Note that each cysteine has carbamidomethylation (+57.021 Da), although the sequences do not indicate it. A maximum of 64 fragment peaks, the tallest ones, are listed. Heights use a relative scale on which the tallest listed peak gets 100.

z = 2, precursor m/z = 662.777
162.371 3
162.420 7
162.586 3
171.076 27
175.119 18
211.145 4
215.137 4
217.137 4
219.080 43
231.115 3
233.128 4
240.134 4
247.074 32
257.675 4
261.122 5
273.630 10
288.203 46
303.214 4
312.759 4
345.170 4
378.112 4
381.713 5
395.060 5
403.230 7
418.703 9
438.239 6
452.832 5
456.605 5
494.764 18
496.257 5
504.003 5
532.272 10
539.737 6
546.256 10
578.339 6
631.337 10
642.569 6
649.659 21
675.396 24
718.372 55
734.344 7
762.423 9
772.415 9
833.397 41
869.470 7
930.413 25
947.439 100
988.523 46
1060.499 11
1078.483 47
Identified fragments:
175.119  y1
288.203  y2
403.230  y3
532.272  y4
631.337  y5
718.372  y6
833.397  y7
947.439  y8
1078.483  y9
247.074  b2
378.112  b3
930.413  y8-NH3
219.080  a2
Candidates, best first:
#1 DMMNDSVEDLR (confidence 99%)
Cleavages seen: 9 of 10 | Cleavage: one end was not made by the enzyme | Order not fixed by the main ion series: D1-M2

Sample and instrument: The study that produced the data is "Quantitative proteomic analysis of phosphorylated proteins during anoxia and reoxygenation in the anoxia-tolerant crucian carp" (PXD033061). organism=Carassius carassius. Conditions of this sample: material: brain; extract: phosphopeptides (TiO2 enrichment). For digestion, trypsin was used. Run on Q Exactive.